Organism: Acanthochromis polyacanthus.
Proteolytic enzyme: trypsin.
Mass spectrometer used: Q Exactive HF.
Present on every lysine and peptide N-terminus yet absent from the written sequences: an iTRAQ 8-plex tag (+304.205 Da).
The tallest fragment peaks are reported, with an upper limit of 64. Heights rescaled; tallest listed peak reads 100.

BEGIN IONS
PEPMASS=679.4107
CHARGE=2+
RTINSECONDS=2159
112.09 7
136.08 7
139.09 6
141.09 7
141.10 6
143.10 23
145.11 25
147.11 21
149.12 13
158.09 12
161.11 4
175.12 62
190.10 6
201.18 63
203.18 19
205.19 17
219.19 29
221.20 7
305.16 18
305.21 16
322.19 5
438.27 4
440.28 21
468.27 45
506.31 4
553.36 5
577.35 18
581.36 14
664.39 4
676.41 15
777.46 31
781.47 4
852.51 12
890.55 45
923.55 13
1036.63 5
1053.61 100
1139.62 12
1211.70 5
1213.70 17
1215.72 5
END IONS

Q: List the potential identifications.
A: YLTVAAIFR [0.99]

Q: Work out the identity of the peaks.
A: {"175.12": "y1", "322.19": "y2", "506.31": "y4", "577.35": "y5", "676.41": "y6", "777.46": "y7", "890.55": "y8", "468.27": "b1", "581.36": "b2", "781.47": "b4", "852.51": "b5", "923.55": "b6", "1036.63": "b7", "158.09": "y1-NH3", "305.16": "y2-NH3", "664.39": "b3-H2O", "440.28": "a1", "553.36": "a2", "112.09": "imm R-NH3", "136.08": "imm Y", "305.21": "tag ion"}

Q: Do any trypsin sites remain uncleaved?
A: The peptide contains none.

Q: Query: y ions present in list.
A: y1, y2, y4, y5, y6, y7 and y8.